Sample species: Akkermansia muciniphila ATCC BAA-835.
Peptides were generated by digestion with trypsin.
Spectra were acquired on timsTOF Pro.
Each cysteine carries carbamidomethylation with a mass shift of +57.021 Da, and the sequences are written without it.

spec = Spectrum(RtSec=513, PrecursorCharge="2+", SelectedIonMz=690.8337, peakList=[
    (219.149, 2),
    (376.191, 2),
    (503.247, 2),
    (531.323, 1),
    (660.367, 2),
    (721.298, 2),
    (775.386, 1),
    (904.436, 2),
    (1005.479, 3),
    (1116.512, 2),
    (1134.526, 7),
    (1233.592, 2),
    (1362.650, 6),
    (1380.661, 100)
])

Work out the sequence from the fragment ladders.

Given a precursor m/z of 690.8337 and a charge of 2+, the neutral mass equals 1379.653 Da.

The y series goes from the C-terminus, and its starting value is water plus a proton (19.018):
y ion 531.323: +512.305 = an unresolved gap
y ion 660.367: +129.044 = E
y ion 775.386: +115.019 = D
y ion 904.436: +129.050 = E
y ion 1005.479: +101.043 = T
y ion 1134.526: +129.047 = E
y ion 1233.592: +99.066 = V
Gap between the last y ion and the whole peptide (MH+): 147.07 = F

Starting from a proton (1.007), the b series reads from the N-terminus:
b ion 376.191: +375.184 = an unresolved gap
b ion 721.298: +345.107 = an unresolved gap

Putting the steps together: FVETEDE[512.305]. This is not a full sequence.

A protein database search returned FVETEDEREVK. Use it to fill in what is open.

512.305 Da is REVK, whose residues add up to 512.307.
Calculated mass 1379.657 Da; observed 1379.653 Da.

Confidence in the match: very high
Ion assignments:
a2: 219.149
b3: 376.191
y8 2+: 503.247
y4: 531.323
y5: 660.367
b6: 721.298
y6: 775.386
y7: 904.436
y8: 1005.479
y9-H2O: 1116.512
y9: 1134.526
y10: 1233.592
prec: 1380.661